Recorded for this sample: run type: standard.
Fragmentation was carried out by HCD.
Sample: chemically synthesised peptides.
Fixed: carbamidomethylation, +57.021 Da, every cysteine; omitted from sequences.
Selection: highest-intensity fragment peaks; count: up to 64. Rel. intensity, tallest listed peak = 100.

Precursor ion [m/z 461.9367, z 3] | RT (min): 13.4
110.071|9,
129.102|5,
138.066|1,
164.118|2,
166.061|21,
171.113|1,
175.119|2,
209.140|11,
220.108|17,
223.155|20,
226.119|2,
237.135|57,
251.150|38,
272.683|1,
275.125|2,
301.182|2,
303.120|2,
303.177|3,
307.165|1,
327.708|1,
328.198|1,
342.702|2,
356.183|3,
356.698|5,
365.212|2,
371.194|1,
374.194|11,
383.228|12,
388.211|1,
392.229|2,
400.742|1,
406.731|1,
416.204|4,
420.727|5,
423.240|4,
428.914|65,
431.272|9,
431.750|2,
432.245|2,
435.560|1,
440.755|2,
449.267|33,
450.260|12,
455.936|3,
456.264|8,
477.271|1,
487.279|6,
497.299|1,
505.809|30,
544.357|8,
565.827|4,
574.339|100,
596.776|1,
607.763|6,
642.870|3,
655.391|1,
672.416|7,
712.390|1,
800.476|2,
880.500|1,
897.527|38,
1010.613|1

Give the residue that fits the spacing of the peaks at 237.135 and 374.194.
The gap equals 137.059 and corresponds to histidine (H), which has a residue mass of 137.059.

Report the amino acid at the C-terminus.
R (arginine).

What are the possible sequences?
VHHLPQQLKQR [secure]

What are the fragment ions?
y1 175.119, y2 303.177, y3 431.272, y4 544.357, y4 2+ 272.683, y5 672.416, y6 800.476, y6 2+ 400.742, y7 897.527, y7 2+ 449.267, y8 1010.613, y8 2+ 505.809, y9 2+ 574.339, y9 3+ 383.228, y10 2+ 642.870, y10 3+ 428.914, b2 237.135, b3 374.194, b4 487.279, b6 712.390, b6 2+ 356.698, b7 2+ 420.727, b8 2+ 477.271, y5-NH3 655.391, y5-NH3 2+ 328.198, y6-NH3 2+ 392.229, y7-NH3 880.500, y7-NH3 2+ 440.755, y8-NH3 2+ 497.299, y9-NH3 2+ 565.827, b3-H2O 356.183, a2 209.140, precursor-H2O 3+ 455.936, precursor-NH3 3+ 456.264, int. HL-CO 223.155, int. PQ 226.119, int. HL 251.150, int. HH 275.125, int. HHL 388.211, immonium H 110.071